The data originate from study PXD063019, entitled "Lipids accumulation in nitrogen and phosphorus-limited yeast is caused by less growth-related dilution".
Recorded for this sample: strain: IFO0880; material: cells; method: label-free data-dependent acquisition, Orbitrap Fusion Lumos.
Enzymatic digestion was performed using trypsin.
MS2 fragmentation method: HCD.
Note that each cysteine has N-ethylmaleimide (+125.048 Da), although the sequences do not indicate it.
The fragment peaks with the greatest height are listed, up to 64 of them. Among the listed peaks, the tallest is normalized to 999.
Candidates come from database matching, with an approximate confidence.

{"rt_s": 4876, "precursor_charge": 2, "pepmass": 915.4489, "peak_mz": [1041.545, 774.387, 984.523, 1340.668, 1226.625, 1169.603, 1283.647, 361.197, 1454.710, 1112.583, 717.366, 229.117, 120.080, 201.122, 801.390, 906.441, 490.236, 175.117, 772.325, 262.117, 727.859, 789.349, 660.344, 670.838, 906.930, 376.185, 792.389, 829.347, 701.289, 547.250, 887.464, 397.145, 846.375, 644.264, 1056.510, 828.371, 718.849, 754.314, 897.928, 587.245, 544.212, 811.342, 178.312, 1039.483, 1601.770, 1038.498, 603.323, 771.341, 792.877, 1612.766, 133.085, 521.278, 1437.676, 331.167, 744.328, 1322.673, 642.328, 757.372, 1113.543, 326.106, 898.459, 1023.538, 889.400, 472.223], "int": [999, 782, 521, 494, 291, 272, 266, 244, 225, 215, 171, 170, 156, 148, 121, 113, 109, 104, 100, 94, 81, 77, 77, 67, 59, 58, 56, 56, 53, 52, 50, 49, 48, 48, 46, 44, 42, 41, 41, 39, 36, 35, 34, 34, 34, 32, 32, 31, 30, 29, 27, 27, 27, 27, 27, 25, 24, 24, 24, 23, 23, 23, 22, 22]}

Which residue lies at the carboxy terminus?
Arginine (R).

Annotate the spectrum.
y1 at 175.117, y2 at 361.197, y4 at 603.323, y5 at 660.344, y6 at 717.366, y7 at 774.387, y8 at 887.464, y9 at 984.523, y10 at 1041.545, y10++ at 521.278, y11 at 1112.583, y12 at 1169.603, y13 at 1226.625, y14 at 1283.647, y14++ at 642.328, y15++ at 670.838, y16 at 1454.710, y16++ at 727.859, y17 at 1601.770, y17++ at 801.390, b2 at 229.117, b3 at 376.185, b5 at 547.250, b9 at 789.349, b10 at 846.375, b12 at 1056.510, b16 at 1340.668, y10-H2O at 1023.538, y16-NH3 at 1437.676, y16-H2O++ at 718.849, y17-H2O++ at 792.389, y17-NH3++ at 792.877, b4-H2O at 472.223, b6-NH3 at 587.245, b7-NH3 at 644.264, b8-NH3 at 701.289, b9-H2O at 771.341, b9-NH3 at 772.325, b10-H2O at 828.371, b10-NH3 at 829.347, b12-H2O at 1038.498, b12-NH3 at 1039.483, a2 at 201.122, precursor-H2O++ at 906.441, precursor-NH3++ at 906.930, int FN at 262.117, immonium F at 120.080

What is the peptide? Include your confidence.
DLFNGGGGAGPIGGGLEWR
Certainty: very strong, 99%

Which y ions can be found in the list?
y1, y2, y4, y5, y6, y7, y8, y9, y10, y11, y12, y13, y14, y15, y16 and y17.

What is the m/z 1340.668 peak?
The ion at m/z 1340.668 is b16, corresponding to the first 16 residues (DLFNGGGGAGPIGGGL), charge 1+.

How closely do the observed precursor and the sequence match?
The error is -1.3 ppm, given a calculated m/z of 915.4501.

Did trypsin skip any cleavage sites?
No site was missed.